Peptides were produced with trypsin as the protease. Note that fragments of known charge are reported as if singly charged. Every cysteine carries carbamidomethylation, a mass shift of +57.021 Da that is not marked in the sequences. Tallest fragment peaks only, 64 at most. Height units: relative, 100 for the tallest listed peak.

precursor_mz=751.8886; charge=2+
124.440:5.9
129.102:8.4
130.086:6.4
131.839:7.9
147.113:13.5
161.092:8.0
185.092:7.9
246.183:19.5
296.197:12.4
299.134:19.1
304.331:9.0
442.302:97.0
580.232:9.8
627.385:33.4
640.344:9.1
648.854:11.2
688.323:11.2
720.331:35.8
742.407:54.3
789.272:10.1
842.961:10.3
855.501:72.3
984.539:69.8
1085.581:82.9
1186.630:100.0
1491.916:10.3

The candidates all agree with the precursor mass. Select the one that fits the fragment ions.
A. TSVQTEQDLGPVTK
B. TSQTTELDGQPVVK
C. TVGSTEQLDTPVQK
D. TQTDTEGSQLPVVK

B

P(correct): 0.99
Explained peaks: 129.102 (y1-H2O), 130.086 (y1-NH3), 147.113 (y1), 161.092 (a2), 246.183 (y2), 296.197 (PVV internal), 299.134 (b3-H2O), 442.302 (y4), 627.385 (y6), 648.854 (y12-H2O^2), 742.407 (y7), 855.501 (y8), 984.539 (y9), 1085.581 (y10), 1186.630 (y11)